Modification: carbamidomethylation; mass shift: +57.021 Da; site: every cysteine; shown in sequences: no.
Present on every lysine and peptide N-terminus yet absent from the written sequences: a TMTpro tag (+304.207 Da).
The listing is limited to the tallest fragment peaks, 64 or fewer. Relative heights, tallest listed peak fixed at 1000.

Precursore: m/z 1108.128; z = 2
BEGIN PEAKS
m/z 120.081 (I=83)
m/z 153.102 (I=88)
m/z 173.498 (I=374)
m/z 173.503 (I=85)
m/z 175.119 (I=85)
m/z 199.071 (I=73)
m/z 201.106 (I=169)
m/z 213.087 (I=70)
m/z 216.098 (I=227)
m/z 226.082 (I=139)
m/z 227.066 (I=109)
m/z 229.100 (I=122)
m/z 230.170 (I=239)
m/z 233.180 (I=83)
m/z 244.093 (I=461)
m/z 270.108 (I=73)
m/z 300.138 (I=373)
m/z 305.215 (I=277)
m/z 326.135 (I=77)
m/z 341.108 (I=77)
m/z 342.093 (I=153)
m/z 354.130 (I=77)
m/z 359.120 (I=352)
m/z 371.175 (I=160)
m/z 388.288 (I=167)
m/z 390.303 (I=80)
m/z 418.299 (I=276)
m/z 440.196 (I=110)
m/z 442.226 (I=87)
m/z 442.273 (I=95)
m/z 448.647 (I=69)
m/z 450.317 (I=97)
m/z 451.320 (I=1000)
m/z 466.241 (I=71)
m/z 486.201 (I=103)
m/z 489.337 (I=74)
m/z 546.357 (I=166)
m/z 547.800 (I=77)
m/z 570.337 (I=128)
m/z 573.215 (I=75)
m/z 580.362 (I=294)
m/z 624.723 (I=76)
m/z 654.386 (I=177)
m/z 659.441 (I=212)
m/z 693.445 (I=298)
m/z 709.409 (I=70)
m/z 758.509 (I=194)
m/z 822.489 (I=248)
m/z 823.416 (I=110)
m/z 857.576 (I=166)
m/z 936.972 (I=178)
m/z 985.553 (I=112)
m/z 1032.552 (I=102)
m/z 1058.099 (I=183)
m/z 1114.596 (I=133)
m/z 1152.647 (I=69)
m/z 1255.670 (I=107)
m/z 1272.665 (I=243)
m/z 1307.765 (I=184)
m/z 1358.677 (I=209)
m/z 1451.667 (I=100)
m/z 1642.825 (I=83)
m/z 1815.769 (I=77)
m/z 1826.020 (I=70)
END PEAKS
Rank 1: LAGIVVPNDGNCHLK
Assignment confidence: almost certain
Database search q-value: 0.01 | Observed mass: 2214.241 Da | Order taken from the database: P7-D9, G10-L14
Identified fragments:
whole tag	305.215
a1	390.303
b1	418.299
y1	451.320
b2	489.337
b3	546.357
b4	659.441
b5	758.509
b6	857.576
y6	1032.552
y9	1358.677

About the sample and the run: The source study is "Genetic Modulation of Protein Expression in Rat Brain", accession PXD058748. Source species: Rattus norvegicus. Recorded for this sample: material: whole brain. Enzymatic digestion was performed using trypsin. Note that the data were acquired on Orbitrap Fusion with HCD fragmentation.